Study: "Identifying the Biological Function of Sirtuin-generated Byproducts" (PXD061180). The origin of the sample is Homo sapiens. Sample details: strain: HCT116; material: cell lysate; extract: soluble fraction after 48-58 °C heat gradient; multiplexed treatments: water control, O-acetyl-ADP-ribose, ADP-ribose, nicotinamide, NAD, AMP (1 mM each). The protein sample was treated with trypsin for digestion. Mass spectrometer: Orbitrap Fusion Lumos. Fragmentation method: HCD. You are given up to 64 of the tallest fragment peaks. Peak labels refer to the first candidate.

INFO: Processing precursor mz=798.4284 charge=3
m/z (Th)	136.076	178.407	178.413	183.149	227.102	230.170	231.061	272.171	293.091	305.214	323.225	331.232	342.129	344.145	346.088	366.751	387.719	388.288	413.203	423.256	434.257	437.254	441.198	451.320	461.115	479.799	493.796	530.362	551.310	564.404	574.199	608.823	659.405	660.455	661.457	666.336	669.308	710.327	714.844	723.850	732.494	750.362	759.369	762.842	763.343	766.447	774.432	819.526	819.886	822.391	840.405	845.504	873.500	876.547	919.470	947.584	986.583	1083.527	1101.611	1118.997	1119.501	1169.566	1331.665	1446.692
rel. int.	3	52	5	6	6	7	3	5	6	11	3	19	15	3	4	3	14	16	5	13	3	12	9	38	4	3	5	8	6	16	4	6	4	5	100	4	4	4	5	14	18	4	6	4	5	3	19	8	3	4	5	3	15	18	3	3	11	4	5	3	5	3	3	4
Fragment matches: y1 +K(tmtpro) = 451.320, y2 +L = 564.404, y3 +P = 661.457, y3²⁺ = 331.232, y4 +A = 732.494, y4²⁺ = 366.751, y5 +S = 819.526, y6 +G = 876.547, y7 +A = 947.584, b2 +K(tmtpro)P = 530.362, b3 +E = 659.405, b4 +D = 774.432, b4²⁺ = 387.719, b5 +V = 873.500, b5²⁺ = 437.254, b6 +L = 986.583, b6²⁺ = 493.796, b7 +D = 1101.611, b7²⁺ = 551.310, b8²⁺ +D = 608.823, b9 +D = 1331.665, b9²⁺ = 666.336, b10 +D = 1446.692, b10²⁺ = 723.850, b11²⁺ +A = 759.369, b10-H2O²⁺ = 714.844, b11-H2O²⁺ = 750.362, b13-H2O²⁺ = 822.391, a5 = 845.504, int(PE) = 227.102, int(DD) = 231.061, int(PED) = 342.129, int(EDV) = 344.145, int(DDD) = 346.088, int(PEDV) = 441.198, int(DDDD) = 461.115, int(PEDVLD) = 669.308, cleaved tag = 305.214
Peptide candidates: {"K(tmtpro)PEDVLDDDDAGSAPLK(tmtpro)": "95%"}
Modified residues: a TMTpro tag on K1 and a TMTpro tag on K17
Molecular formula: C91[13C]14H171N21[15N]4O37
Theoretical neutral mass: 2392.2619 Da
Share of listed intensity explained: 71%
Bonds covered: 15 of 16
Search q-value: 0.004
Measured neutral mass: 2392.263 Da
Order not shown by the fragments: K1-P2